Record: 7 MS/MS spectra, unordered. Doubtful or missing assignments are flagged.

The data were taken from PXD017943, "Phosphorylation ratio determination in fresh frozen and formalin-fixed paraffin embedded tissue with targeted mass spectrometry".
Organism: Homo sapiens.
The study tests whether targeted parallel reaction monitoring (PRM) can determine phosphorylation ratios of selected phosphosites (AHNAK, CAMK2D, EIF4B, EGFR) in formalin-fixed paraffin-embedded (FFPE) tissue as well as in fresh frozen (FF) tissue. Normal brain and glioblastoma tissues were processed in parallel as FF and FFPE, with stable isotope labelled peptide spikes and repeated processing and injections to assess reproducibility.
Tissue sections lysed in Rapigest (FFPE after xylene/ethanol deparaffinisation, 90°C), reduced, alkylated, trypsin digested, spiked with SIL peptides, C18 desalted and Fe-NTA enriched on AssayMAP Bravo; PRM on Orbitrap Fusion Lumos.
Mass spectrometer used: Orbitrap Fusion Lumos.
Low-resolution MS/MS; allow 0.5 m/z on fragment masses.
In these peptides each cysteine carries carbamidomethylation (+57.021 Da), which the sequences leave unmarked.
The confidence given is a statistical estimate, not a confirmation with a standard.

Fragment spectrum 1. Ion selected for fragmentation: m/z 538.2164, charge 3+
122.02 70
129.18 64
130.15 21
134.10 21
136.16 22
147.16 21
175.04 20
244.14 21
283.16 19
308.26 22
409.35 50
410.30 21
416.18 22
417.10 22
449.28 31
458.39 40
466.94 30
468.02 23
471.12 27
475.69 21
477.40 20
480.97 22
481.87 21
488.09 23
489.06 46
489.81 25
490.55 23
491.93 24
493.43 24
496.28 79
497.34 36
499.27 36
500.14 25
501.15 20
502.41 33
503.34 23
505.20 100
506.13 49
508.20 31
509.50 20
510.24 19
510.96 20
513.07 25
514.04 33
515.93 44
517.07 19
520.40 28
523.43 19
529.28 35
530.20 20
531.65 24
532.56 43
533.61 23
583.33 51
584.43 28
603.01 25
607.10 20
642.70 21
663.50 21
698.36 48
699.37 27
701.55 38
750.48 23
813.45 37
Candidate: IGHHS(ph)TSDDSSAYR (prob. 40%) or IGHHSTS(ph)DDSSAYR (prob. 35%) or IGHHST(ph)SDDSSAYR (prob. 20%)
Too few site-determining ions to place the modification firmly.
Explained peaks for the first candidate: 136.16 = Y immonium, 175.04 = y1, 308.26 = b3, 409.35 = y3, 458.39 = b8++, 466.94 = b9-H3PO4++, 496.28 = y4, 510.24 = b10-H3PO4++, 515.93 = b9++, 532.56 = prec-H2O+++, 583.33 = y5, 603.01 = b11++, 698.36 = y6, 699.37 = y6 M+1, 701.55 = y13-H3PO4++, 750.48 = y13++, 813.45 = y7

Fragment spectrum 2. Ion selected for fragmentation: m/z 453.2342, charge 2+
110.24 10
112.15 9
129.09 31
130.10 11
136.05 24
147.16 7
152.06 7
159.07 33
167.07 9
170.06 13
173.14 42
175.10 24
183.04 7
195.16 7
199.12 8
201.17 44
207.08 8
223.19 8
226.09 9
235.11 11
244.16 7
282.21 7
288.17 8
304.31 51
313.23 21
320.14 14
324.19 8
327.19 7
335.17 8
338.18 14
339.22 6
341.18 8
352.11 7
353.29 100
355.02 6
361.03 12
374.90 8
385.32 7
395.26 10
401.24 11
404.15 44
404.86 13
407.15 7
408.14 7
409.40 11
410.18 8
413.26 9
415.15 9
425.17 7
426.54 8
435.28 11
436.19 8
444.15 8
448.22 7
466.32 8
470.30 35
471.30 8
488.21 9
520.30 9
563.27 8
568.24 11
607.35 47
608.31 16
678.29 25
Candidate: SLHS(ph)IIR (prob. 99%)
Explained peaks: 173.14 = a2, 175.10 = y1, 183.04 = b2-H2O, 201.17 = b2, 288.17 = y2, 304.31 = y5-H3PO4++, 320.14 = b3-H2O, 338.18 = b3, 353.29 = y5++, 401.24 = y3, 404.15 = prec-H3PO4++, 407.15 = b4-H3PO4, 470.30 = y4-H3PO4, 471.30 = y4-H3PO4 M+1, 520.30 = b5-H3PO4, 568.24 = y4, 607.35 = y5-H3PO4, 608.31 = y5-H3PO4 M+1

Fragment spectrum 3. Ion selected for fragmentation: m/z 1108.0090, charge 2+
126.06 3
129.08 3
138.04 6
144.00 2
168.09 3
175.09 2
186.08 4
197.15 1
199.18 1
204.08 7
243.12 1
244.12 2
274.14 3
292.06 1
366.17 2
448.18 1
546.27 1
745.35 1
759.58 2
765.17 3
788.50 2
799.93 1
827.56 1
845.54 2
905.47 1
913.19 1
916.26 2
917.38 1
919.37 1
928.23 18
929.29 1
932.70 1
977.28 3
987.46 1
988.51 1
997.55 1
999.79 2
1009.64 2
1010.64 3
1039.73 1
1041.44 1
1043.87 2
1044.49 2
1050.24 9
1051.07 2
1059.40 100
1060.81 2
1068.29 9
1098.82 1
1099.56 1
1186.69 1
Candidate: FDLSGS(ph)RGEAQAAGPSGVSVSR (prob. 55%) or FDLS(ph)GSRGEAQAAGPSGVSVSR (prob. 45%)
Too few site-determining ions to place the modification firmly.
Explained peaks for the first candidate: 745.35 = b7-H3PO4, 765.17 = y16++, 928.23 = y20-H3PO4++ or b19++, 1059.40 = prec-H3PO4++

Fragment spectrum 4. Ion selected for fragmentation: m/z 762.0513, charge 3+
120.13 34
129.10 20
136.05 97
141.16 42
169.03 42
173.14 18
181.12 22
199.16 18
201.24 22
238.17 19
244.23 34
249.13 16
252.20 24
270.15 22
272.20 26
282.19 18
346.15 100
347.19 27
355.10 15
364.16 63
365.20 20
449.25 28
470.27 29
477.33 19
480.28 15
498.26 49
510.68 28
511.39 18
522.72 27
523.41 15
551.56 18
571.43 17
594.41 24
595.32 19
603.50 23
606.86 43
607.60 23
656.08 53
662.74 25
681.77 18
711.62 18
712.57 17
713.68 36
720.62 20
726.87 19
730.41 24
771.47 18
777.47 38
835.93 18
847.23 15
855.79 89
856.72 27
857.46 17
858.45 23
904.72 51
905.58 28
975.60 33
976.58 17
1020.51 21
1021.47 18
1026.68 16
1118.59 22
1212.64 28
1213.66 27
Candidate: LSYLPATVEPAS(ph)PTPAHSLPR (prob. 80%) or LSYLPATVEPASPT(ph)PAHSLPR (prob. 15%)
Too few site-determining ions to place the modification firmly.
Explained peaks for the first candidate: 136.05 = Y immonium, 173.14 = a2, 201.24 = b2, 272.20 = y2, 346.15 = b3-H2O, 364.16 = b3, 365.20 = b3 M+1, 477.33 = b4, 603.50 = y17+++, 607.60 = y11++, 656.08 = y12++, 720.62 = y13++, 771.47 = y15-H3PO4++, 777.47 = y7, 855.79 = y16++ or y17-H3PO4++, 904.72 = y17++, 975.60 = y9, 976.58 = y9 M+1, 1212.64 = y12-H3PO4

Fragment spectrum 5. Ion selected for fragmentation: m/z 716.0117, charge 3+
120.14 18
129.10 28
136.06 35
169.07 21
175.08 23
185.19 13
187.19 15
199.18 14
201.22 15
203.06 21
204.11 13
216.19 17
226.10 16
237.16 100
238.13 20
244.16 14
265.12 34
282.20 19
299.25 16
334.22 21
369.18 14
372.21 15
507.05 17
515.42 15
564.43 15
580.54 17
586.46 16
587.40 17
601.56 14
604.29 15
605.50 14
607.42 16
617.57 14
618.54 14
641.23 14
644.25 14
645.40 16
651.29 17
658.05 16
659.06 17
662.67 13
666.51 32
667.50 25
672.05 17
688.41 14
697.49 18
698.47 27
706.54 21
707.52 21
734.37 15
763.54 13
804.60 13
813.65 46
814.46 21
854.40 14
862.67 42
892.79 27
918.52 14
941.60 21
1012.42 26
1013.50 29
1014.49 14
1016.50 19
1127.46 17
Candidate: no confident match

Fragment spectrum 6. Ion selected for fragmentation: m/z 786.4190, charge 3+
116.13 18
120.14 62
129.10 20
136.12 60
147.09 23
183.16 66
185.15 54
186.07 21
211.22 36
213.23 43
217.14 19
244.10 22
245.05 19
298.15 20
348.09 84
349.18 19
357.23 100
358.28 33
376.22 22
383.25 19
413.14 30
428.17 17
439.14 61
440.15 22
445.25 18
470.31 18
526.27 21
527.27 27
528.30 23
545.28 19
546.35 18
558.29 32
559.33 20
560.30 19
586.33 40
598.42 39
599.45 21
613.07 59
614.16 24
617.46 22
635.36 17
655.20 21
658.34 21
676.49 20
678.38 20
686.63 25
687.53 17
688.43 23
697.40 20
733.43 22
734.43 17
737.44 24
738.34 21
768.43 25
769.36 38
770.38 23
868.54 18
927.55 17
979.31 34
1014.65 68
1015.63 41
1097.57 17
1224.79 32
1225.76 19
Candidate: VISTPPT(ph)PIFPISDDVGAIPIK (prob. 45%) or VIST(ph)PPTPIFPISDDVGAIPIK (prob. 40%) or VIS(ph)TPPTPIFPISDDVGAIPIK (prob. 15%)
Too few site-determining ions to place the modification firmly.
Explained peaks for the first candidate: 120.14 = F immonium, 147.09 = y1, 185.15 = a2, 213.23 = b2, 357.23 = y3, 358.28 = y3 M+1, 383.25 = b4-H2O, 470.31 = y4 or a5, 598.42 = y6, 613.07 = y12++, 686.63 = y13++, 697.40 = y7, 927.55 = y9, 979.31 = y18++, 1014.65 = y10, 1015.63 = y10 M+1, 1224.79 = y12, 1225.76 = y12 M+1

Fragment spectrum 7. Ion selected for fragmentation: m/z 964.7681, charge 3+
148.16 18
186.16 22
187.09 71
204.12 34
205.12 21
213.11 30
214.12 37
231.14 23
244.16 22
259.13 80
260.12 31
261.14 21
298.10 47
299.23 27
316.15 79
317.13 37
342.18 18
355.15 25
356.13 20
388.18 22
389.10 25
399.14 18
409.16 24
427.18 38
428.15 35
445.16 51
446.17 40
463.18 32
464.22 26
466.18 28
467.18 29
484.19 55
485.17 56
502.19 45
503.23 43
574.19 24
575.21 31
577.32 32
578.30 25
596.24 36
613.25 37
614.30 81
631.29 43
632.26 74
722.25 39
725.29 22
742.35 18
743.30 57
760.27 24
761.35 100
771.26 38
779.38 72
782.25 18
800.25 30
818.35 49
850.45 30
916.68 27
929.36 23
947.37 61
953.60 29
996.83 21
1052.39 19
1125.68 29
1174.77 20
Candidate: not identified